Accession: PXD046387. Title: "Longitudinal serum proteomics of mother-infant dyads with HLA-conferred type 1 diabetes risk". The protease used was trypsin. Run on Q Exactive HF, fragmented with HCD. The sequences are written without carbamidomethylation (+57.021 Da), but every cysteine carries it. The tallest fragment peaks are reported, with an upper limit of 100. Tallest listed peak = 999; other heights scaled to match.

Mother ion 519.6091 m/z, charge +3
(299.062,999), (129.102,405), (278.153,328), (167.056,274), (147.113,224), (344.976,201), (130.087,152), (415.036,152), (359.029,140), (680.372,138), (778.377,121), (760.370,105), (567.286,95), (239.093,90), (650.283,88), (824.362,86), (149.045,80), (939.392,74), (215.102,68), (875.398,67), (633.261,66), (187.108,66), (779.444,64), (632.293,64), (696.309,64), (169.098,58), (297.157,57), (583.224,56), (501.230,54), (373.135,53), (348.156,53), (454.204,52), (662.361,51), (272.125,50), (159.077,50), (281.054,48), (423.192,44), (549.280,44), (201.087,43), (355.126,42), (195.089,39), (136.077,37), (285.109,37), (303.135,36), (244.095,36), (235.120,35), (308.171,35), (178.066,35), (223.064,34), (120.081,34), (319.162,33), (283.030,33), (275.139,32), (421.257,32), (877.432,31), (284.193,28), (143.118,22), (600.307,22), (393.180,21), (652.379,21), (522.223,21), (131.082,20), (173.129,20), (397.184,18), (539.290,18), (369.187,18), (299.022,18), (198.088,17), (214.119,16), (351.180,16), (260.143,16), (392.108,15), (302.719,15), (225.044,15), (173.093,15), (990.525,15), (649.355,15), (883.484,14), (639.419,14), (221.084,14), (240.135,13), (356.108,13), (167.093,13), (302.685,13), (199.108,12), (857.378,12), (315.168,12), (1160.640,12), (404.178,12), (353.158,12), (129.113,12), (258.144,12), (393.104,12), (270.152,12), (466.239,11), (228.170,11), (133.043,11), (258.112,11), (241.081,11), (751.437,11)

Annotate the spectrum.
y1 +K 147.113; y2 +M 278.153; y3 +D 393.180; y4 +E 522.223; y5 +Q 650.283; y6 +K 778.377; y8 +LV 990.525; y10 +GL 1160.640; y11²⁺ +H 649.355; b2 +TG 159.077; b4 +TH 397.184; b5 +G 454.204; b6 +L 567.286; b7 +L 680.372; b8 +V 779.444; y1-H2O 129.102; y1-NH3 130.087; y2-H2O 260.143; y5-NH3 633.261; y6-H2O 760.370; b6-H2O 549.280; b6-H2O²⁺ 275.139; b7-H2O 662.361; a2 131.082; a4 369.187; a6 539.290; a7 652.379; int(HGL) 308.171; int(GTHG) 353.158; int(QED-H2O) 355.126; int(QED) 373.135; int(HGLL) 421.257; int(KQED) 501.230

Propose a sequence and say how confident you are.
TGTHGLLVKQEDMK
Match probability: 99%
Competing matches: -
Probable second peptide in the scan: VDGALCM[Oxidation]EK [z=2] - b2 215.102; b3 272.125; y3 423.192; y4 583.224; y5 696.309; y7 824.362; y8 939.392